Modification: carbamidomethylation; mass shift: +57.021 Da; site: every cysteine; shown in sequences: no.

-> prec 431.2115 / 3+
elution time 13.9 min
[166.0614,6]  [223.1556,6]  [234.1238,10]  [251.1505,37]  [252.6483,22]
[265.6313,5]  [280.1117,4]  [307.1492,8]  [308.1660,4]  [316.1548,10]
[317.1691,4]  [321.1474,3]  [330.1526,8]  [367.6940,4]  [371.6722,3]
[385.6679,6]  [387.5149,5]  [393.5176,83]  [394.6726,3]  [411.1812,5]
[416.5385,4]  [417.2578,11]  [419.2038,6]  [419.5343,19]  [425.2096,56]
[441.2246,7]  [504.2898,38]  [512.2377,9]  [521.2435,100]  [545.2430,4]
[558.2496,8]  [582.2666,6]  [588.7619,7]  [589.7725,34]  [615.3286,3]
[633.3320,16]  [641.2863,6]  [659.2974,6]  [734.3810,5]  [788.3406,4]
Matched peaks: y(4)+ = 417.2578, y(5)+ = 504.2898, y(5)++ = 252.6483, y(6)+ = 633.3320, y(6)++ = 317.1691, y(7)+ = 734.3810, y(7)++ = 367.6940, y(8)++ = 441.2246, y(9)++ = 521.2435, y(10)++ = 589.7725, y(10)+++ = 393.5176, b(2)+ = 251.1505, b(3)+ = 411.1812, b(4)+ = 558.2496, b(5)+ = 659.2974, b(5)++ = 330.1526, b(6)+ = 788.3406, b(6)++ = 394.6726, y(6)-H2O++ = 308.1660, y(9)-H2O++ = 512.2377, b(5)-H2O+ = 641.2863, b(5)-H2O++ = 321.1474, b(6)-H2O++ = 385.6679, a(2)+ = 223.1556, precursor-H2O+++ = 425.2096
Best hit: LHCFTESGRGK
Assignment confidence: firm, 99%
Chemical formula: C54H86N18O17S
Mass error: -1.0 ppm
Explained intensity: 83%
Cleavages seen: 7 of 10
Order not shown by the fragments: G8-K11

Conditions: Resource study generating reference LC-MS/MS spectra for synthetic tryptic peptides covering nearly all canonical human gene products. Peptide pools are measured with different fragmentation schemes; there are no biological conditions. The sample: run type: standard. Fragmentation | HCD. Source: synthetic peptides.